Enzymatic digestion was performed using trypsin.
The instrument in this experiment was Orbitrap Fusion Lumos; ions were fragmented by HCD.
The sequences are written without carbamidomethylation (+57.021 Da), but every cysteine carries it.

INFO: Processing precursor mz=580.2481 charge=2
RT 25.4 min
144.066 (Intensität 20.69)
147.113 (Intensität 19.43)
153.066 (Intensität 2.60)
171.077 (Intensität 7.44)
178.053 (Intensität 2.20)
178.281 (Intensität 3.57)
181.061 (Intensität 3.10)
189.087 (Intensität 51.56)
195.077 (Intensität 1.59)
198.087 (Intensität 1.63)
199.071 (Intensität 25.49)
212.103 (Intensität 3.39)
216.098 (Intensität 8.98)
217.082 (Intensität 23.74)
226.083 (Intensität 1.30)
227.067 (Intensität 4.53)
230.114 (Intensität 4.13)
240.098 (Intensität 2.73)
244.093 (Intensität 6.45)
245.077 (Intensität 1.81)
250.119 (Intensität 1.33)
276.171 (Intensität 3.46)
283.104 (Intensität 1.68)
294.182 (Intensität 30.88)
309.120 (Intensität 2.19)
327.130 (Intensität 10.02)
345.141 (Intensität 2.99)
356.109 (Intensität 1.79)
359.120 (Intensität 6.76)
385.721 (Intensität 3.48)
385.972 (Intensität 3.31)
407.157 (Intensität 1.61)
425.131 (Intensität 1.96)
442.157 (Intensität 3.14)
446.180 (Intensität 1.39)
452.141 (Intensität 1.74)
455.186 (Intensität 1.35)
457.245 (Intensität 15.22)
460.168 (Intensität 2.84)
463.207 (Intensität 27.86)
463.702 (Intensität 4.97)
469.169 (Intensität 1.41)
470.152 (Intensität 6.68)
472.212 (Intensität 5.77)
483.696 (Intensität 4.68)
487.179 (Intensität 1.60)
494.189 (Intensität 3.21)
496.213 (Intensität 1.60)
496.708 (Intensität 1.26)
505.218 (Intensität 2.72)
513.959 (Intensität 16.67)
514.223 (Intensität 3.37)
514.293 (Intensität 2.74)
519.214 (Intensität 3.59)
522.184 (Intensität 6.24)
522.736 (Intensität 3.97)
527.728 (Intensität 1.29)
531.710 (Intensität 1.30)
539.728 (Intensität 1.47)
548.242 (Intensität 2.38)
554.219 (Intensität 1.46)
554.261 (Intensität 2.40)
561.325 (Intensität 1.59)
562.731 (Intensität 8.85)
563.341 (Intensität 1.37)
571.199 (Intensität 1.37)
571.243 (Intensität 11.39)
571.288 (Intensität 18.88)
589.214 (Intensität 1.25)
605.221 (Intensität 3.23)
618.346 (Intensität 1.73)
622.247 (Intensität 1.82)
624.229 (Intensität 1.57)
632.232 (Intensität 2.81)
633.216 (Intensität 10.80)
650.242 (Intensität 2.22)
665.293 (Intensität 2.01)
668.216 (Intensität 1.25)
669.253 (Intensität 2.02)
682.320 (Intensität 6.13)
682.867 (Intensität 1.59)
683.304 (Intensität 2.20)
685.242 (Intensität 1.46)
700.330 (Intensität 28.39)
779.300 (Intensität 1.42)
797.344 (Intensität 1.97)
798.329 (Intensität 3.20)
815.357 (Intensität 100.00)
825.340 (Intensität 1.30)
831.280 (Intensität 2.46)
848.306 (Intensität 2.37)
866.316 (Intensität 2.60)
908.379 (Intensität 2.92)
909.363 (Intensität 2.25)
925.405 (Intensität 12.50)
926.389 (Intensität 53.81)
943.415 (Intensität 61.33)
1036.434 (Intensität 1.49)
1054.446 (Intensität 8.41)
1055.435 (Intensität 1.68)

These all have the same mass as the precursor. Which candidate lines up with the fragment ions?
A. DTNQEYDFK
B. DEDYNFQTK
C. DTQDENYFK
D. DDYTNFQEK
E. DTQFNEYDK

C, which is DTQDENYFK. b and y ions matched to peaks: 7 for A, 3 for B, 14 for C, 2 for D and 7 for E.

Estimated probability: 99%
Annotation:
147.11	y_1
189.09	a_2
199.07	b_2-H2O
212.10	internal-TQ-H2O
216.10	internal-QD-CO
217.08	b_2
227.07	internal-DE-H2O
230.11	internal-TQ
244.09	internal-QD
245.08	internal-DE
276.17	y_2-H2O
294.18	y_2
327.13	b_3-H2O
345.14	b_3
359.12	internal-DEN
407.16	internal-ENY
442.16	b_4-H2O
457.25	y_3
460.17	b_4
463.21	y_7-H2O++
463.70	y_7-NH3++
472.21	y_7++
487.18	internal-QDEN
514.22	y_8-NH3++
522.18	internal-DENY
522.74	y_8++
554.26	y_4-NH3
571.20	b_5-H2O
571.24	p-H2O++
571.29	y_4
589.21	b_5
682.32	y_5-H2O
683.30	y_5-NH3
685.24	b_6-H2O
700.33	y_5
797.34	y_6-H2O
798.33	y_6-NH3
815.36	y_6
848.31	b_7-H2O
866.32	b_7
925.41	y_7-H2O
926.39	y_7-NH3
943.42	y_7